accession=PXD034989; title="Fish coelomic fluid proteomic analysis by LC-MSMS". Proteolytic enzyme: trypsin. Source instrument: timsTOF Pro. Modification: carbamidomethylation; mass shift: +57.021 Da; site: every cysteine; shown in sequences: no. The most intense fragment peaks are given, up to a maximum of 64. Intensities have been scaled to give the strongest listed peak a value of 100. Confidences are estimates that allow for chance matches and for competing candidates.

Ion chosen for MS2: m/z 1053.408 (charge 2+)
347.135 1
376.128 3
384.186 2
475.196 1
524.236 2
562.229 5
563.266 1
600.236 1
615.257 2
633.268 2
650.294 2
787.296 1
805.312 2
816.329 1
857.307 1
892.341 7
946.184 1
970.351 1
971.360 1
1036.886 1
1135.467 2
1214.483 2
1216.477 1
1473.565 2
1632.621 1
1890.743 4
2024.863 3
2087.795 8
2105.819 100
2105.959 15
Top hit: NTCVSAGDSPFCCSTDEAK
Certainty: 0.99
Modifications: only the fixed ones; Formula: C82H128N24O35S3; Explained intensity: 77%; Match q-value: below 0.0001; Order not shown by the fragments: N1-T2, G7-D8, P10-F11, T15-K19
Fragment matches: 376.128 = b3 | 475.196 = b4 | 562.229 = b5 | 563.266 = y5 | 615.257 = b6-H2O | 633.268 = b6 | 650.294 = y6 | 787.296 = b8-H2O | 805.312 = b8 | 816.329 = y15 2+ | 892.341 = b9 | 970.351 = y8 | 971.360 = y8 isotope | 1214.483 = y10 | 1473.565 = y13 | 1890.743 = y17 | 2105.819 = p